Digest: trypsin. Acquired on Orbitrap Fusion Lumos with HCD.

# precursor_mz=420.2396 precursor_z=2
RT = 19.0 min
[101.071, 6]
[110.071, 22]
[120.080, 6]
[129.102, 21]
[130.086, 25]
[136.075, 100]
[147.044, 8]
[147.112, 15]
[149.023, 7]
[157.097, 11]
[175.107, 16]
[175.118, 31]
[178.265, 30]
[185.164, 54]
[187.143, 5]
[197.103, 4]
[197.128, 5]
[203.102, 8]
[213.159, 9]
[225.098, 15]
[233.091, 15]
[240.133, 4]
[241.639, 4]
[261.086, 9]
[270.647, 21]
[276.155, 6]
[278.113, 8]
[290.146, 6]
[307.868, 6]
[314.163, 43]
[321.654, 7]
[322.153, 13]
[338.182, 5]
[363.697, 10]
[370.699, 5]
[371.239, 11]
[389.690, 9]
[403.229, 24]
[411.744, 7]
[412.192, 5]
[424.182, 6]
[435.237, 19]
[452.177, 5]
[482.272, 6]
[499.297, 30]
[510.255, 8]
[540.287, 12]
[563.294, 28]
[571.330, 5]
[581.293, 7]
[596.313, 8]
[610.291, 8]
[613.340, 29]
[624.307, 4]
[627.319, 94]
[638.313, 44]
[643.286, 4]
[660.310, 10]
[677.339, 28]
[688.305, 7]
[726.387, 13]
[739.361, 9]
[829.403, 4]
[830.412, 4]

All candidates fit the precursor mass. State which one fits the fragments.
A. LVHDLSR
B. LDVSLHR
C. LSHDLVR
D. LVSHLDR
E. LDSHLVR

LVSHLDR (D). In terms of matched b and y ions, the counts are 6 for A, 3 for B, 4 for C, 10 for D and 3 for E.

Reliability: almost certain, 99%
Peak assignments: 110.071 imm. H; 175.118 y1+; 185.164 a2+; 213.159 b2+; 270.647 y4++; 290.146 y2+; 314.163 y5++; 338.182 int(SHL); 363.697 y6++; 403.229 y3+; 540.287 y4+; 610.291 y5-NH3+; 627.319 y5+; 726.387 y6+